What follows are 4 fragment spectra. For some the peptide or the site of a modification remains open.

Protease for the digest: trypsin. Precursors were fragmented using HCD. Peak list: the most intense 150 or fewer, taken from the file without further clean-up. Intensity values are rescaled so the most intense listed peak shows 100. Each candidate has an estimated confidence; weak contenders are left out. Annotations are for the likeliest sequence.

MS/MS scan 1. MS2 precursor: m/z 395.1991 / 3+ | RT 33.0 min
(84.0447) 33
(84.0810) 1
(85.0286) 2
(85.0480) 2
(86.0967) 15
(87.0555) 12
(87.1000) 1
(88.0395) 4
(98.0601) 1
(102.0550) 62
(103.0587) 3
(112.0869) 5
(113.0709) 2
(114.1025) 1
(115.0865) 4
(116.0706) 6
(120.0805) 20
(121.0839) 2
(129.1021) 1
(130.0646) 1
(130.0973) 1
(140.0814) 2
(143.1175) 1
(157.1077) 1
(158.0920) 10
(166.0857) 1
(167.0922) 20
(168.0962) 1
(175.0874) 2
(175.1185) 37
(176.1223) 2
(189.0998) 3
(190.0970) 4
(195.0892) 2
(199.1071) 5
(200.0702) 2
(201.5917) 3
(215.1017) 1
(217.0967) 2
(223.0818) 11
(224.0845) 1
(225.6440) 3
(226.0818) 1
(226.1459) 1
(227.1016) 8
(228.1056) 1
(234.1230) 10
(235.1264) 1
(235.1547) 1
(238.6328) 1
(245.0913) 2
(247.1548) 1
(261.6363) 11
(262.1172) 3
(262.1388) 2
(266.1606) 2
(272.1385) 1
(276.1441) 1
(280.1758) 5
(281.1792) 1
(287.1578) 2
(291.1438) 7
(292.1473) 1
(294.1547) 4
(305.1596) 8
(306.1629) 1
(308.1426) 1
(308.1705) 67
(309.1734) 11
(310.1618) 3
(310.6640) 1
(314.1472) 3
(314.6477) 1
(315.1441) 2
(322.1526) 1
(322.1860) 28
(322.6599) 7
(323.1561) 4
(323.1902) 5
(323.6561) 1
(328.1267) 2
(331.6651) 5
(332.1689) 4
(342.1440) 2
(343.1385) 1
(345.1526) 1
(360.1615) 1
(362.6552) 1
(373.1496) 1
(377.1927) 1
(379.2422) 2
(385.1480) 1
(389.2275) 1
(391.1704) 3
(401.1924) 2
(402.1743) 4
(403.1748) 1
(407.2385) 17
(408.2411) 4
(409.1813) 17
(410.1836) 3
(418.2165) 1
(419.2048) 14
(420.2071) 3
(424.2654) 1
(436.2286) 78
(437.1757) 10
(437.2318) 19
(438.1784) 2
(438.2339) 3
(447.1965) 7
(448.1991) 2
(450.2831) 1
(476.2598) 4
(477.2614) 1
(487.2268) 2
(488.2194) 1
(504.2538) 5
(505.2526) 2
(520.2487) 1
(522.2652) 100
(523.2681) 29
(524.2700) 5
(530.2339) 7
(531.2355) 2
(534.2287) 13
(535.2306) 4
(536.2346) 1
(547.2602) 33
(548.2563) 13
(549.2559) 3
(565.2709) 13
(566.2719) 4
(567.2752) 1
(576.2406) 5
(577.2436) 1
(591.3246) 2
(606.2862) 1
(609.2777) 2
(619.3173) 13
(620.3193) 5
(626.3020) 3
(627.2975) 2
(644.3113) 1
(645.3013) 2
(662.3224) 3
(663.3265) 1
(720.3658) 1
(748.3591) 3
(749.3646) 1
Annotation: 175.1185 = y_1, 322.1860 = y_2, 436.2286 = y_3, 565.2709 = y_4, 662.3224 = y_5, 331.6651 = y_5^2+, 308.1705 = b_2, 407.2385 = b_3, 522.2652 = b_4, 261.6363 = b_4^2+, 619.3173 = b_5, 310.1618 = b_5^2+, 748.3591 = b_6, 157.1077 = y_1-18, 158.0920 = y_1-17, 305.1596 = y_2-17, 418.2165 = y_3-18, 419.2048 = y_3-17, 547.2602 = y_4-18, 644.3113 = y_5-18, 645.3013 = y_5-17, 322.6599 = y_5-18^2+, 389.2275 = b_3-18, 504.2538 = b_4-18, 143.1175 = a_1, 280.1758 = a_2, 379.2422 = a_3, 591.3246 = a_5, 720.3658 = a_6, 199.1071 = PE-28 internal, 215.1017 = VD internal, 227.1016 = PE internal, 234.1230 = NF-28 internal, 262.1172 = NF internal, 84.0447 = imm. E-18, 86.0967 = imm. L/I, 87.0555 = imm. N, 88.0395 = imm. D, 102.0550 = imm. E, 112.0869 = imm. R-17, 120.0805 = imm. F, 85.0480 = imm. E-18 iso1, 87.1000 = imm. L/I iso1, 103.0587 = imm. E iso1, 121.0839 = imm. F iso1, 176.1223 = y_1 iso1, 228.1056 = PE internal iso1, 235.1264 = NF-28 internal iso1, 262.1388 = b_4^2+ iso1, 281.1792 = a_2 iso1, 306.1629 = y_2-17 iso1, 309.1734 = b_2 iso1, 310.6640 = b_5^2+ iso1, 323.1902 = y_2 iso1, 332.1689 = y_5^2+ iso1, 408.2411 = b_3 iso1, 420.2071 = y_3-17 iso1, 437.2318 = y_3 iso1, 438.2339 = y_3 iso2, 505.2526 = b_4-18 iso1, 523.2681 = b_4 iso1, 524.2700 = b_4 iso2, 566.2719 = y_4 iso1, 567.2752 = y_4 iso2, 620.3193 = b_5 iso1, 663.3265 = y_5 iso1, 749.3646 = b_6 iso1
Rank 1: (+57.02)-LHVDPENFR (uncertain, 60%); LH(+57.02)VDPENFR (outside chance, 15%)
Too few site-determining ions to place the modification firmly.

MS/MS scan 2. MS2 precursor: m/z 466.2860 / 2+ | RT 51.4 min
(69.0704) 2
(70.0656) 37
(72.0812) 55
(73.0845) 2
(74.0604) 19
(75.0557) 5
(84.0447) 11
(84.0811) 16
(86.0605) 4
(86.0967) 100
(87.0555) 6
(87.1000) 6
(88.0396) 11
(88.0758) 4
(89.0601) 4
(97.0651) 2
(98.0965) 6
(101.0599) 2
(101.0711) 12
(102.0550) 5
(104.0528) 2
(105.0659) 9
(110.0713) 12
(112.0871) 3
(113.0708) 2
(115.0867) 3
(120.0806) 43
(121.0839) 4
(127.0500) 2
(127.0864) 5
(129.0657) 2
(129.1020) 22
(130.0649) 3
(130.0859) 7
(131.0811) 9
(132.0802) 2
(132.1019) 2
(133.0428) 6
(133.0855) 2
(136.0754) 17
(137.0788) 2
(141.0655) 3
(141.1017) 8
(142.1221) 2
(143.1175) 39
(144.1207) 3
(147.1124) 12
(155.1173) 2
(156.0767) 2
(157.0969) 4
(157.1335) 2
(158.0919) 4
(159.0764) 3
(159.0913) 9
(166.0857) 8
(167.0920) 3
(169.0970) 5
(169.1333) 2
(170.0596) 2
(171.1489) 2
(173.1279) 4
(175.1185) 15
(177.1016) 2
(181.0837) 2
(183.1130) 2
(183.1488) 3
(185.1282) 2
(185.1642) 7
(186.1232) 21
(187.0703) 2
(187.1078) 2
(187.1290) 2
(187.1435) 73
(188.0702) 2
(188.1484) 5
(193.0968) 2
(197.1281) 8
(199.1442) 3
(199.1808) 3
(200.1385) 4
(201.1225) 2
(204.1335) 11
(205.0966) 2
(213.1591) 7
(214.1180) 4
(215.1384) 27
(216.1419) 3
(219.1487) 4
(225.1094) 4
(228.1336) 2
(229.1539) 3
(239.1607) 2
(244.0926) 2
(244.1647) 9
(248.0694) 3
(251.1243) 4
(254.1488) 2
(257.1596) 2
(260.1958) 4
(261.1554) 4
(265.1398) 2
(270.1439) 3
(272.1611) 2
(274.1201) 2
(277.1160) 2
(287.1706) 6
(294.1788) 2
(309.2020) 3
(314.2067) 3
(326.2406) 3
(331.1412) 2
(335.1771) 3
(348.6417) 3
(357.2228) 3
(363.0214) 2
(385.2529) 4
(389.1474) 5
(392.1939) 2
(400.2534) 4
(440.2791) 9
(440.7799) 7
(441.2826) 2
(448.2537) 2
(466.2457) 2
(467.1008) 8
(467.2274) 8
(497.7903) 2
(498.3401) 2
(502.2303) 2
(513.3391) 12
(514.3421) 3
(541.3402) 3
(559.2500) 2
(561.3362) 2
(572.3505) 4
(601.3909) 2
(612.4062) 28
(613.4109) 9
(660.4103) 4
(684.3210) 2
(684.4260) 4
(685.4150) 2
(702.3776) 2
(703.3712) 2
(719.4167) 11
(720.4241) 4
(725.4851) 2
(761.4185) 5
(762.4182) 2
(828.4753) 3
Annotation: no ion series assigned
Rank 1: unassigned

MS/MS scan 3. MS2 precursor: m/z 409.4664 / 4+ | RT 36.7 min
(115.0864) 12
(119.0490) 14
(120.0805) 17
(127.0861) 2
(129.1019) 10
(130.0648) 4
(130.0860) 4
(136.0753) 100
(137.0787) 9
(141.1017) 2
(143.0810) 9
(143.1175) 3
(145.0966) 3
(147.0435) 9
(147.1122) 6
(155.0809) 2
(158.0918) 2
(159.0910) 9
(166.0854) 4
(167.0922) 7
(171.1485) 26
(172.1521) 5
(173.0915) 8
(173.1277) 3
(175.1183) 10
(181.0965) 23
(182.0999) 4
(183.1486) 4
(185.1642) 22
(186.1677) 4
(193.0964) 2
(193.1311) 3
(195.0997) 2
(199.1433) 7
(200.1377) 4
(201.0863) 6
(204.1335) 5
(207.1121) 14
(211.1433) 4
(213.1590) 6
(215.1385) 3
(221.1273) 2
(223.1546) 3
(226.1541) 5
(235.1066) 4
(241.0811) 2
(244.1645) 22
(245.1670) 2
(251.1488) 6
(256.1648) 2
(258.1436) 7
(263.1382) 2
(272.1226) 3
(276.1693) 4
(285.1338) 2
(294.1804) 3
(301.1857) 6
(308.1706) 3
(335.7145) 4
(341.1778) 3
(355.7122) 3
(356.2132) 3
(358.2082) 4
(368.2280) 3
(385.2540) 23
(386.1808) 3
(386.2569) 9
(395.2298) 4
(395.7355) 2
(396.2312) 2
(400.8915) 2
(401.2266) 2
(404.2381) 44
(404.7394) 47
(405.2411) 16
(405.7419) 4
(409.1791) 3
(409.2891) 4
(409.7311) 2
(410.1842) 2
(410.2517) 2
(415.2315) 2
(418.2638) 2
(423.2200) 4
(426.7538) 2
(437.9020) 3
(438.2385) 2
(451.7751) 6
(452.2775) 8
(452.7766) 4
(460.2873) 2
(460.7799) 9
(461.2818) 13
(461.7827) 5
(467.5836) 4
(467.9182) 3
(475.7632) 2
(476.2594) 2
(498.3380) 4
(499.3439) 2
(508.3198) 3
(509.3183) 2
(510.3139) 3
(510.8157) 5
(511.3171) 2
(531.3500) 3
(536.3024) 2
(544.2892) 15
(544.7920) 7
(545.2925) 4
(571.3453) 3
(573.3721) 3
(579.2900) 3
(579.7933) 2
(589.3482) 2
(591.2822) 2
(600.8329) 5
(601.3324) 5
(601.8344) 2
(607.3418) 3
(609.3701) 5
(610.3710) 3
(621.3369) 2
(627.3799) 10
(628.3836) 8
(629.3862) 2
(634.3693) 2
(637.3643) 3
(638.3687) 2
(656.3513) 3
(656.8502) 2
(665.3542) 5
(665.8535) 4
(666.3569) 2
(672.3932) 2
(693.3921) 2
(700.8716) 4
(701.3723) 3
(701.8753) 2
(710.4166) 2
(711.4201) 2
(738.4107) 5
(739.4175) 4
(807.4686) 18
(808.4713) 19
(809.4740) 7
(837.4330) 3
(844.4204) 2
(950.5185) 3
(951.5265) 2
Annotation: no ion series assigned
Rank 1: no peptide assigned

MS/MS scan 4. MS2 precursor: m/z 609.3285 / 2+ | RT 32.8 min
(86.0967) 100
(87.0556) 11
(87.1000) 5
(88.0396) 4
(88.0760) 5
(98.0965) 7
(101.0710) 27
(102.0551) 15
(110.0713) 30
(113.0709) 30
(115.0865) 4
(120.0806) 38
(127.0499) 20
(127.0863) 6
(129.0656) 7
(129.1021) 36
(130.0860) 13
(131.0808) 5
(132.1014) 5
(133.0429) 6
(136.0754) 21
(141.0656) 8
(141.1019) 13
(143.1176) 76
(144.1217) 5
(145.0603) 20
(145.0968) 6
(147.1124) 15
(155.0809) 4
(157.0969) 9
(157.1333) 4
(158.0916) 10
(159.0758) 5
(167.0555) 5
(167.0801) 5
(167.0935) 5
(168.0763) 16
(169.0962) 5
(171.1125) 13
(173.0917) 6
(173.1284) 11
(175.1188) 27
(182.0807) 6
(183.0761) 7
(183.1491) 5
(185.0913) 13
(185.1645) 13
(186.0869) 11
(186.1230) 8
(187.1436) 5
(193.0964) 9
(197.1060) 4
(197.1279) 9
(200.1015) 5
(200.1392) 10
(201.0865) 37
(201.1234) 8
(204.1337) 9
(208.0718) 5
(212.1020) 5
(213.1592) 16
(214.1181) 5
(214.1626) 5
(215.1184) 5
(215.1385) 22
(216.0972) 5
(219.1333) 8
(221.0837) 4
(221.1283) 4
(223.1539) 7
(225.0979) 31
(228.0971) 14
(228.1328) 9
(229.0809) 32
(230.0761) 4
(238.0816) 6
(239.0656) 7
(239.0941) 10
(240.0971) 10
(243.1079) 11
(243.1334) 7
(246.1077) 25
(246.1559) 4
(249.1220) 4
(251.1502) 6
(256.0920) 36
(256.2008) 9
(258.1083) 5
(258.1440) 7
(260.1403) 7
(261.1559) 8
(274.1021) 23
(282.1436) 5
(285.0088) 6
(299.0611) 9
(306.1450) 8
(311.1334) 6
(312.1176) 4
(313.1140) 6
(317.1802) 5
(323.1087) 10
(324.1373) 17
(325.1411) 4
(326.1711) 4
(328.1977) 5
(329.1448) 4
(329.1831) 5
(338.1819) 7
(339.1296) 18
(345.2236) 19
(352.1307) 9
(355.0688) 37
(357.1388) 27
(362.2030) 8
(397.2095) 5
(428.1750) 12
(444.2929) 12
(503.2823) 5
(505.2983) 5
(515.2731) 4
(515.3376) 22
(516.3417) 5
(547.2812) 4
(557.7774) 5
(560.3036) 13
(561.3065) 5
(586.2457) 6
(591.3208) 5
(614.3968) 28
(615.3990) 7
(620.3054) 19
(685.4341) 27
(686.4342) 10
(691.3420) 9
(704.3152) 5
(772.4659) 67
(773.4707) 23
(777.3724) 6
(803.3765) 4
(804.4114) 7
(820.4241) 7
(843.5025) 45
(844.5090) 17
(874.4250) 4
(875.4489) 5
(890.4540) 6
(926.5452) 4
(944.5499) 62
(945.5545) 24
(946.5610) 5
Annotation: 175.1188 = y_1, 345.2236 = y_3, 444.2929 = y_4, 614.3968 = y_6, 685.4341 = y_7, 772.4659 = y_8, 843.5025 = y_9, 944.5499 = y_10, 274.1021 = b_2, 158.0916 = y_1-17, 328.1977 = y_3-17, 926.5452 = y_10-18, 256.0920 = b_2-18, 357.1388 = b_3-18, 428.1750 = b_4-18, 586.2457 = b_6-18, 145.0603 = a_1, 246.1077 = a_2, 228.1328 = AVG internal, 258.1440 = SAV internal, 329.1831 = ASAV internal, 86.0967 = imm. L/I, 88.0396 = imm. D, 87.1000 = imm. L/I iso1, 615.3990 = y_6 iso1, 686.4342 = y_7 iso1, 773.4707 = y_8 iso1, 844.5090 = y_9 iso1, 945.5545 = y_10 iso1, 946.5610 = y_10 iso2
Rank 1: (+57.02)-DTTASAVAVGLR (favoured, 70%)